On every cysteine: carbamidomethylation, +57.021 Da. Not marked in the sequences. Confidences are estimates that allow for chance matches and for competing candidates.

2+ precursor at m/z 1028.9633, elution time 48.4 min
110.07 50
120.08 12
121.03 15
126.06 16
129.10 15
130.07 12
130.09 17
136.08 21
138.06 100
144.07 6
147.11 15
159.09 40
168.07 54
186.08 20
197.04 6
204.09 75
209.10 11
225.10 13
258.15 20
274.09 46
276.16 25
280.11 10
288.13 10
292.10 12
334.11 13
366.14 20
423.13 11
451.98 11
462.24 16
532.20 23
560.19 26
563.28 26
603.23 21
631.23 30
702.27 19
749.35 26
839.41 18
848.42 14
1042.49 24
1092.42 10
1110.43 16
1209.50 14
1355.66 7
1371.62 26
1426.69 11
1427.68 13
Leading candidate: CFDHAAGTSYVVGETWEK - 99%
Modifications: only the fixed ones
Elemental formula: C91H129N23O30S
Error: +6.0 ppm
Share of listed intensity explained: 51%
Backbone bonds with an ion: 11 of 17
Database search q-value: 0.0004
From protein: Fibronectin (FN1, Q28377)
Residues: 186-203
Peak annotations:
* 110.07 = imm(H)
* 120.08 = imm(F)
* 129.10 = y1-H2O+
* 130.09 = y1-NH3+
* 136.08 = imm(Y)
* 147.11 = y1+
* 159.09 = imm(W)
* 209.10 = int. HA
* 258.15 = y2-H2O+
* 276.16 = y2+
* 280.11 = a2+
* 288.13 = int. TW
* 423.13 = b3+
* 462.24 = y3+
* 532.20 = a4+
* 560.19 = b4+
* 563.28 = y4+
* 603.23 = a5+
* 631.23 = b5+
* 702.27 = b6+
* 749.35 = y6+
* 848.42 = y7+
* 1092.42 = b10-H2O+
* 1110.43 = b10+
* 1209.50 = b11+
* 1355.66 = y12+
* 1426.69 = y13+

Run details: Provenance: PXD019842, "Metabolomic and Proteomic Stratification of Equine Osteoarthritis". The sample material stems from Equus caballus. Recorded for this sample: material: synovial fluid; extract: ProteoMiner depleted. Proteins were digested with trypsin. Run on Q Exactive.